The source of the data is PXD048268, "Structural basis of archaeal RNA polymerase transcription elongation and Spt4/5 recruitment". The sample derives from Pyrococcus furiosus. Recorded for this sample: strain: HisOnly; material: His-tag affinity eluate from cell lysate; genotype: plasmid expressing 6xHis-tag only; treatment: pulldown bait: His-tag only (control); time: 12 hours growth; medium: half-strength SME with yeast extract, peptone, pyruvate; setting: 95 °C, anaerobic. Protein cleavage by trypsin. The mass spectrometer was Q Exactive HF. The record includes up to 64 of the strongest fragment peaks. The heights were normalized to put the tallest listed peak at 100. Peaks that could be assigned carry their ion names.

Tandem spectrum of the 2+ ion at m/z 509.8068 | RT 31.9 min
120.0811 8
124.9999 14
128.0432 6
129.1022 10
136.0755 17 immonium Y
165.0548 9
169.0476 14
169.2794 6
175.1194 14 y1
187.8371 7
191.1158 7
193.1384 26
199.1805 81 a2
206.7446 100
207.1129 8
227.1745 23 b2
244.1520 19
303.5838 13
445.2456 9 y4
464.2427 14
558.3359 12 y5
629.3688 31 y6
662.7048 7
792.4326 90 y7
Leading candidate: IIYAIGNVR, probability 99%
Mods: none; Elemental formula: C47H79N13O12; Theoretical neutral mass: 1017.5971 Da; Precursor error: +1.9 ppm; Bonds covered: 5 of 8; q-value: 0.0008; Organism: Pyrococcus furiosus; Residues whose order the peaks leave open: G6-V8